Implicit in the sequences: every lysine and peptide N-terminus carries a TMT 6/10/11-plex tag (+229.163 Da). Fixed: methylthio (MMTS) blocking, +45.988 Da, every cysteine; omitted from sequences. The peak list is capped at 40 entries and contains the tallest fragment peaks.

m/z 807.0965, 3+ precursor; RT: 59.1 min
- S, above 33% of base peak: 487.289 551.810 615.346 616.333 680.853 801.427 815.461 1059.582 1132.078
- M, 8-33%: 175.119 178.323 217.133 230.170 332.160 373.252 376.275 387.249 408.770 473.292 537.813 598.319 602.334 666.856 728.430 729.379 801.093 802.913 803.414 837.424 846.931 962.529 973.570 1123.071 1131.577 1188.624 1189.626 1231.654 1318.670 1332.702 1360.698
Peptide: KGEAEEEEPFSLPLTER (99%)
Modifications: only the fixed ones
Molecular formula: C101[13C]8H173N23[15N]2O36
Calculated mass: 2418.2684 Da
Error: -0.3 ppm
Intensity explained: 75%
Backbone bonds with an ion: 10 of 16
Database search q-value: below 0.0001
Protein: Titin (Ttn, A2ASS6)
Protein positions: 16526-16542
Protein's organism: Mus musculus
Measured neutral mass: 2418.268 Da
Peak assignments: {"175.12": "y1", "230.17": "whole tag", "332.16": "int(PFS)", "387.25": "b3++", "487.29": "b5++", "551.81": "b6++", "598.32": "y5-NH3", "615.35": "y5", "616.33": "b7++", "680.85": "b8++", "728.43": "y6", "729.38": "b9++", "801.09": "parent-H2O+++", "801.43": "parent-NH3+++", "802.91": "b10++", "803.41": "b10++ iso1", "815.46": "y7", "837.42": "b11-H2O++", "962.53": "y8", "973.57": "b5", "1059.58": "y9", "1188.62": "y10", "1189.63": "y10 iso1", "1231.65": "b7", "1332.70": "a8", "1360.70": "b8"}

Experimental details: Organism of origin: Mus musculus. Digest: trypsin. What were the spectra measured on? Orbitrap Fusion Lumos.